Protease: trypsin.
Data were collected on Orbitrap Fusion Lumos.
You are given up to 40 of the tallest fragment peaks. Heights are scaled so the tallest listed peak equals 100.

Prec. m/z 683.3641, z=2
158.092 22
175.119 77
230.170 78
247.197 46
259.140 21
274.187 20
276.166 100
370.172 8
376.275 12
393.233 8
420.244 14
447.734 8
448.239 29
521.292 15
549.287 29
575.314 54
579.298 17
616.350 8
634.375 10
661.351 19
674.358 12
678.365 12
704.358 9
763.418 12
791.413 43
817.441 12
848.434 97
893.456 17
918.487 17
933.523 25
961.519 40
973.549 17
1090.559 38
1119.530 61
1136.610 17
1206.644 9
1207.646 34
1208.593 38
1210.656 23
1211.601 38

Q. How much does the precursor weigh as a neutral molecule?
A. M = (m/z − 1.00728) × 2 = 1364.714 Da.

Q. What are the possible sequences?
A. [+229.1629]-W[+31.9898]TIEGIETR
Match confidence: good, 90%

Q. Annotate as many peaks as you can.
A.
175.12	y1 +R
276.17	y2 +T
575.31	y5 +GIE
704.36	y6 +E
817.44	y7 +I
918.49	y8 +T
448.24	b1 +[+229.1629]-W[+31.9898]
549.29	b2 +T
791.41	b4 +IE
848.43	b5 +G
961.52	b6 +I
1090.56	b7 +E
158.09	y1-NH3
259.14	y2-NH3
420.24	a1
521.29	a2
634.38	a3
763.42	a4
933.52	a6
674.36	precursor-H2O++
230.17	whole tag

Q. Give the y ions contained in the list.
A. y1, y2, y5, y6, y7 and y8.

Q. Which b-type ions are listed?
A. b1, b2, b4, b5, b6 and b7.

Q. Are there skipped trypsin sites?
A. Missed cleavages: none.